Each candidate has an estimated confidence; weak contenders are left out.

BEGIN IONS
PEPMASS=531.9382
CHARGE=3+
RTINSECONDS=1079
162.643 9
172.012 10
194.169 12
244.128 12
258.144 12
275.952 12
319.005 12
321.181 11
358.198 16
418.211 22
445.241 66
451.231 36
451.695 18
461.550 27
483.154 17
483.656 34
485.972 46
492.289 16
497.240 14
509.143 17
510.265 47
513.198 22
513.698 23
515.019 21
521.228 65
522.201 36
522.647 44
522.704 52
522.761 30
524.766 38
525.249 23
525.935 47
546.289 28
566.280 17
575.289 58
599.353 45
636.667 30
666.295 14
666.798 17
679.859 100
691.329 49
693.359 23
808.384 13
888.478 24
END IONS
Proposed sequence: VLHHLDADFTPSNK, probability 0.90
Modifications: none; Chemical formula: C71H108N20O22; Calculated monoisotopic mass: 1592.7947 Da; Error: -1.2 ppm; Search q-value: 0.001; Protein's organism: Staphylococcus aureus; Measured neutral mass: 1592.793 Da; Termini: one end was not made by the enzyme; Order not fixed by the main ion series: V1-L2, H3-D6, P11-K14
Annotated peaks:
445.241  y4
575.289  b10++
691.329  y12++
525.935  prec-H2O+++
524.766  b9++
451.231  b8++
546.289  y5
693.359  y6
566.280  b10-H2O++
358.198  b6++
808.384  y7
244.128  y2-NH3

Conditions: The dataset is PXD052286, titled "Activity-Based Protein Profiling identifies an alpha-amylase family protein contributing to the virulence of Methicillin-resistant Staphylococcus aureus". Source species: Staphylococcus aureus. The sample: strain: USA300 JE2; material: cells; medium: tryptic soy agar with 100 mM MgCl2; time: 24 h growth; extract: streptavidin enrichment of probe-labelled proteins. Digestion was done with trypsin. Fragmentation was carried out by CID, with LTQ Orbitrap as the instrument.